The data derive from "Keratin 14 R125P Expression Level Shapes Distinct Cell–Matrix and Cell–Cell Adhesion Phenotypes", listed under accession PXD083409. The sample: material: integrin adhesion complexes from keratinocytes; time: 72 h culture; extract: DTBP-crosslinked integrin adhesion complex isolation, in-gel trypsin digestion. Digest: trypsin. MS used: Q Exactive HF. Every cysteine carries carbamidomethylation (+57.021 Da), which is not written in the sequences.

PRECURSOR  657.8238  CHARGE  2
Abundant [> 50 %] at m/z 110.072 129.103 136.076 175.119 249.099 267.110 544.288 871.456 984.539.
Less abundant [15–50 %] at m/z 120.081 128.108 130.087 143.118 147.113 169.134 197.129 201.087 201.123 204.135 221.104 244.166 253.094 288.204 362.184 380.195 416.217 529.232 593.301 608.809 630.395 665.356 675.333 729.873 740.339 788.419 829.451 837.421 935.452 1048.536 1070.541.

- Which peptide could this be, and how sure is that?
  EHLM[+15.9949]LEEELR (very high, 99%)

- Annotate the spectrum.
  - b2-H2O, 249.099
- b2, 267.110
- y8-CH4SO, 984.539
- y1, 175.119
- imm(H), 110.072
- y7-CH4SO, 871.456
- y6, 788.419
- y8, 1048.536
- y2, 288.204
- y7, 935.452
- b3, 380.195
- y5, 675.333
- b3-H2O, 362.184
- y9^2, 593.301